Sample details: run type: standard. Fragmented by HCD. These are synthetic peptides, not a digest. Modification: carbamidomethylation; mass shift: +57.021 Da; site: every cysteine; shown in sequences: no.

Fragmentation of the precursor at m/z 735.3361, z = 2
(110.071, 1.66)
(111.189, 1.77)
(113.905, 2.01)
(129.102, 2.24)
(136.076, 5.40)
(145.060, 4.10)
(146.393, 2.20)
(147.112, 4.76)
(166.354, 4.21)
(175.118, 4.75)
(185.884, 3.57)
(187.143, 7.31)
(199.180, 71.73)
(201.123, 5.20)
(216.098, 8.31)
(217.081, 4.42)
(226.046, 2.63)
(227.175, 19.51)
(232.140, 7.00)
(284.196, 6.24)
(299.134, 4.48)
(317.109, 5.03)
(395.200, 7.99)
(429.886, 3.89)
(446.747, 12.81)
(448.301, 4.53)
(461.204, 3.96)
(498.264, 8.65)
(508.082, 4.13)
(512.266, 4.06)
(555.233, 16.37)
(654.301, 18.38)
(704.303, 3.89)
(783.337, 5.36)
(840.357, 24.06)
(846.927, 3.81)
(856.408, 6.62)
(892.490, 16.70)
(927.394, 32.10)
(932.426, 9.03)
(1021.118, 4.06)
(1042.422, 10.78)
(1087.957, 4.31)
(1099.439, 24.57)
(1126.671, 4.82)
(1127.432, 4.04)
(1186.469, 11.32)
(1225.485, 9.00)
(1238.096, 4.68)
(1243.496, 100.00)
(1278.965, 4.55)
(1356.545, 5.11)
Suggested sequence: IIGSGDSGEVCYGR - 0.99
Bonds covered: 12 of 13
Observed mass: 1468.658 Da
What each peak is:
* 1243.496 = y12
* 199.180 = a2
* 927.394 = y8
* 1099.439 = y10
* 840.357 = y7
* 227.175 = b2
* 654.301 = y5
* 555.233 = y4
* 1186.469 = y11
* 1042.422 = y9
* 1225.485 = y12-H2O
* 395.200 = y3
* 232.140 = y2
* 284.196 = b3
* 136.076 = Y immonium
* 783.337 = y6
* 317.109 = internal-GSGD
* 175.118 = y1
* 145.060 = internal-GS